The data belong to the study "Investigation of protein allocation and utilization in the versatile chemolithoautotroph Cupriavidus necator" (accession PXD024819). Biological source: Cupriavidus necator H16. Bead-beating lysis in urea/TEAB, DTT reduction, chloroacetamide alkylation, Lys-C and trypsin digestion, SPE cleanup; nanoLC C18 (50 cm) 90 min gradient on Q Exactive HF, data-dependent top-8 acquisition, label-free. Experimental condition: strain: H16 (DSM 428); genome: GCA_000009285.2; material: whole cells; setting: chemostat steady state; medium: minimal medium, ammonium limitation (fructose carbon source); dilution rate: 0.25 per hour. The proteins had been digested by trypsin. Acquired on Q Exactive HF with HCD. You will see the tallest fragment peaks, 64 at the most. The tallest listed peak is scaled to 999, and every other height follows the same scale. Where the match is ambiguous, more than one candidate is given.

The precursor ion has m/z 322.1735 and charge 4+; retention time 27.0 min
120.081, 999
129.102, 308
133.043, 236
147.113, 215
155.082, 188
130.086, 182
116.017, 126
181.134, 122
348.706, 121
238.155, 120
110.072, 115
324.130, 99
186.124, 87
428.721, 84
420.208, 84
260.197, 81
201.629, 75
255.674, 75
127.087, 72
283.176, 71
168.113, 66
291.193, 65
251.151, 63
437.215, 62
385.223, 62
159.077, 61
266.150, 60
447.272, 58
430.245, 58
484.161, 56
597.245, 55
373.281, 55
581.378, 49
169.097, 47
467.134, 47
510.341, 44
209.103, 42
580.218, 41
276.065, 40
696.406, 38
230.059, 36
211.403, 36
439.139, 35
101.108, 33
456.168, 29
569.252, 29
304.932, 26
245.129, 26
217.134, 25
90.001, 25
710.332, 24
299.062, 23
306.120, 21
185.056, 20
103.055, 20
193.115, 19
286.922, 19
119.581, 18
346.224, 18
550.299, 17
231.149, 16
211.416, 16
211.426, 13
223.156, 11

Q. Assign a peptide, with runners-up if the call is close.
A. KGPFC(cam)DAHLLK
P(correct): 99%

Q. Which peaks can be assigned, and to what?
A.
120.081: Imm-F
129.102: y1-H2O
133.043: Imm-C(cam)
147.113: y1
155.082: int GP
130.086: y1-NH3
348.706: y6 2+
110.072: Imm-H
324.130: int DAH
186.124: b2
428.721: y7 2+
420.208: y7-NH3 2+
260.197: y2
255.674: y4 2+
127.087: int GP-CO
283.176: b3
168.113: b2-H2O
291.193: y5 2+
251.151: int HL
437.215: int DAHL
266.150: b3-NH3
430.245: b4
484.161: int C(cam)DAH
373.281: y3
581.378: y5
169.097: b2-NH3
510.341: y4
209.103: int AH
276.065: int C(cam)D
696.406: y6
101.108: a1
245.129: int PF
217.134: int PF-CO
223.156: int HL-CO